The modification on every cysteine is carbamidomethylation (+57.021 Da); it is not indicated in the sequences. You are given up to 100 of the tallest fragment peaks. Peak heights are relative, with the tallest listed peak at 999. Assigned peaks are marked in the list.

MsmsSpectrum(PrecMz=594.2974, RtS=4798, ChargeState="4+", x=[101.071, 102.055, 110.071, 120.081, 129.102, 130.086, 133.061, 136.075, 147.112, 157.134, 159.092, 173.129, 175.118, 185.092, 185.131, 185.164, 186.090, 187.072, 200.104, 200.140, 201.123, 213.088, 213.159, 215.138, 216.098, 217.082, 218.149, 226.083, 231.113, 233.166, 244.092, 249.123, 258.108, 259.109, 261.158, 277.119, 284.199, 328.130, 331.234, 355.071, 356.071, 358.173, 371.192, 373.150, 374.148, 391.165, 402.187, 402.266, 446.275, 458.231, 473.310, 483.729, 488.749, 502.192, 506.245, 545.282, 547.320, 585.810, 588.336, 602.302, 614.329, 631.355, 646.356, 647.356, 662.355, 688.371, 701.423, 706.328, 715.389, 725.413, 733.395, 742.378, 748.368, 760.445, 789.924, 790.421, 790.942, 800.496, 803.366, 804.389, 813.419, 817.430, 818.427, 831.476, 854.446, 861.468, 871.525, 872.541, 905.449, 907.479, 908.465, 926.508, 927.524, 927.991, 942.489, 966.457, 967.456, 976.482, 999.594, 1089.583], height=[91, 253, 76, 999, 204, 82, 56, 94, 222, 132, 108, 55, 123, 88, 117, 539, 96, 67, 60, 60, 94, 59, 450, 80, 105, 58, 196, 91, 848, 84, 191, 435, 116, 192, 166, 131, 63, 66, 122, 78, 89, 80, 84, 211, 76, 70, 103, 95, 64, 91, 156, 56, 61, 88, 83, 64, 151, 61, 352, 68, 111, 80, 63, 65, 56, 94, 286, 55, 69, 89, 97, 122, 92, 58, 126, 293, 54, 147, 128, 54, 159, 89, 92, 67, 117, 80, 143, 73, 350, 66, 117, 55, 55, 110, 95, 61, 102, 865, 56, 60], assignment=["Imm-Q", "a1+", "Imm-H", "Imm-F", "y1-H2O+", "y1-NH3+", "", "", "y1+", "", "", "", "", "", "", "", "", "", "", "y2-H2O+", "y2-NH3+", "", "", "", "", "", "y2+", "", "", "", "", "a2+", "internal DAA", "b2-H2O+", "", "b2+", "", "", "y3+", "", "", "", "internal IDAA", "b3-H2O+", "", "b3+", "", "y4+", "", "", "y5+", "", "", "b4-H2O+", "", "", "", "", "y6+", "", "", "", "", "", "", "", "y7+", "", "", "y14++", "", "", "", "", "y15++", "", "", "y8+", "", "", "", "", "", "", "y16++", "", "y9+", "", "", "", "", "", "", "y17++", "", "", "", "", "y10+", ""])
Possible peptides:
1. EFNEFEEANKHQAVIDAALAK	99%
Bond coverage: 16 of 20
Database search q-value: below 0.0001
Measured neutral mass: 2373.160 Da
Stretches of unproven order: E1-F2, A8-H11
Probably mixed in: VLADGWTAVTR (2+, m/z 594.82): 175.118 (y1+), 213.159 (b2+), 284.199 (b3+), 446.275 (y4+), 547.320 (y5+), 733.395 (y6+), 790.421 (y7+), 905.449 (y8+), 976.482 (y9+)

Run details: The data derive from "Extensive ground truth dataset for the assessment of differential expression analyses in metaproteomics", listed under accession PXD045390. Proteins were digested with trypsin. Instrument used: Orbitrap Exploris 480. Fragmentation used: HCD.